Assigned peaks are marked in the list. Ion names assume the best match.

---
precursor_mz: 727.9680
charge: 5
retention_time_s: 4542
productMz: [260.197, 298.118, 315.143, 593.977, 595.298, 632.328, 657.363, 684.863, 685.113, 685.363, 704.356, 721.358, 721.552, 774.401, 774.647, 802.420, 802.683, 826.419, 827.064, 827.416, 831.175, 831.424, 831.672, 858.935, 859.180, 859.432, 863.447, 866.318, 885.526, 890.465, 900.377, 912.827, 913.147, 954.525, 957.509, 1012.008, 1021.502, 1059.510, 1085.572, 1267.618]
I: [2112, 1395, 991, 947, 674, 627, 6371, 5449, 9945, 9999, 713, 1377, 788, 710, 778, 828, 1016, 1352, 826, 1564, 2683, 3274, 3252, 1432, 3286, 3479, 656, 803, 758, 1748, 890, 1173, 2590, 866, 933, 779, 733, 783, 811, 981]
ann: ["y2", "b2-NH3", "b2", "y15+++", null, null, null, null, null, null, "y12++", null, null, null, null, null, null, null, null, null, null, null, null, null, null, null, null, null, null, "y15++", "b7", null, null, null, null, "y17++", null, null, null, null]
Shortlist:
1. WQDIQNDPRYAILNEPFKGEMNRGNFLEIK (60%)
2. none of these (40%)
Measured neutral mass: 3634.804 Da

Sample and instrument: Sample source (organism): Homo sapiens. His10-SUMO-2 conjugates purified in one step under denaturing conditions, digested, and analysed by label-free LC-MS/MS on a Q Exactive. The sample: strain: U2OS; treatment: hydroxyurea; time: 24 h; extract: His10-SUMO-2 conjugate purification (denaturing). Enzyme: trypsin. For these spectra the fragmentation method was HCD.